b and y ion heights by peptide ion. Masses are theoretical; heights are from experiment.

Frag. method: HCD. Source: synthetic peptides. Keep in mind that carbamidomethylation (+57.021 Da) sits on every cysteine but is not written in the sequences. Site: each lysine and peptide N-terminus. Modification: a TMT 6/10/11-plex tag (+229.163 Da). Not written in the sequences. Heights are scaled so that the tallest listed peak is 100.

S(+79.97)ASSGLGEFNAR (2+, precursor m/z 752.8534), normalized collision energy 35
175.119 100 y1
246.156 30 y2
360.199 15 y3
397.169 43 b1
432.222 4 y8(2+)
468.206 5 b2
507.267 77 y4
555.238 4 b3
636.310 7 y5
642.270 2 b4
693.331 37 y6
699.291 9 b5
806.416 11 y7
812.375 13 b6
863.437 31 y8
869.397 7 b7
950.469 30 y9
998.439 14 b8
1037.501 33 y10
1108.538 38 y11
1145.508 2 b9
1259.551 3 b10

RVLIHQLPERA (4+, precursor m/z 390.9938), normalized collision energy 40
193.639 15 b1(2+)
236.629 10 y4(2+)
243.174 10 b2(2+)
246.156 21 y2
283.527 8 b5(3+)
299.716 39 b3(2+)
326.213 5 b6(3+)
356.258 37 b4(2+)
375.199 19 y3
386.271 13 b1
424.787 46 b5(2+)
472.251 100 y4
485.340 9 b2
488.816 6 b6(2+)
585.336 10 y5
598.424 24 b3
711.508 27 b4
713.394 2 y6
848.567 4 b5

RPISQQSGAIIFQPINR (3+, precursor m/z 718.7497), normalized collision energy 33
175.119 25 y1
289.162 4 y2
342.224 4 b4(2+)
386.271 7 b1
406.253 11 b5(2+)
470.282 25 b6(2+)
499.299 50 y4
513.798 21 b7(2+)
542.309 36 b8(2+)
577.828 100 b9(2+)
627.357 25 y5
634.370 93 b10(2+)
690.912 64 b11(2+)
764.446 21 b12(2+)
774.426 75 y6
811.499 7 b5
828.475 29 b13(2+)
884.989 7 y16(2+)
887.510 61 y7
939.557 4 b6
1071.631 7 y9
1083.611 7 b8
1128.652 18 y10
1154.648 18 b9
1215.684 14 y11
1267.732 11 b10

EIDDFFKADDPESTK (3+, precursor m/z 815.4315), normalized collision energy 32
359.213 4 b1
376.276 3 y1
472.297 2 b2
477.323 2 y2
564.355 6 y3
587.324 8 b3
677.376 5 b7(2+)
693.398 1 y4
702.351 10 b4
712.895 4 b8(2+)
724.904 2 y9(2+)
770.408 25 b9(2+)
790.451 61 y5
798.438 1 y10(2+)
827.922 100 b10(2+)
849.419 1 b5
871.972 10 y11(2+)
905.478 10 y6
929.485 7 y12(2+)
940.970 2 b12(2+)
986.999 3 y13(2+)
996.488 1 b6
1020.505 2 y7
1043.541 4 y14(2+)
1091.542 3 y8
1654.836 2 b10

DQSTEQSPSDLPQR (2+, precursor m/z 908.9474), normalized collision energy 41
175.119 28 y1
303.178 3 y2
345.197 38 b1
400.230 26 y3
473.256 17 b2
513.314 100 y4
560.288 14 b3
628.341 2 y5
661.335 12 b4
790.378 24 b5
812.426 10 y7
899.458 6 y8
918.437 20 b6
1005.469 13 b7
1027.517 5 y9
1156.559 3 y10
1257.607 3 y11
1304.580 14 b10
1344.639 4 y12
1417.664 1 b11
1472.698 5 y13

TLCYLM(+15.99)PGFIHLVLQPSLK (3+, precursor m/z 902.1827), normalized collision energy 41
331.218 12 b1
376.276 47 y1
444.302 14 b2
489.360 17 y2
576.392 16 y3
604.333 30 b3
673.445 100 y4
767.396 55 b4
789.904 5 b11(2+)
801.503 8 y5
880.480 60 b5
914.587 14 y6
1013.656 10 y7
1027.515 31 b6
1126.740 4 y8
1181.590 4 b8
1328.658 7 b9
1441.742 4 b10

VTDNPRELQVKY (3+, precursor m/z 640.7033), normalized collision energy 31
182.081 3 y1
329.239 6 b1
456.759 6 b6(2+)
521.280 3 b7(2+)
539.339 12 y2
545.313 56 b3
638.407 12 y3
659.356 22 b4
688.398 100 y9(2+)
766.466 9 y4
796.436 16 y11(2+)
879.550 6 y5
1008.593 6 y6

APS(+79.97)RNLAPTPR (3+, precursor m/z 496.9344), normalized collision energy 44
175.119 69 y1
235.640 16 y4(2+)
272.172 40 y2
301.207 71 b1
373.219 10 y3
398.260 3 b2
462.772 4 y8(2+)
470.272 100 y4
541.309 39 y5
654.393 15 y6
768.436 16 y7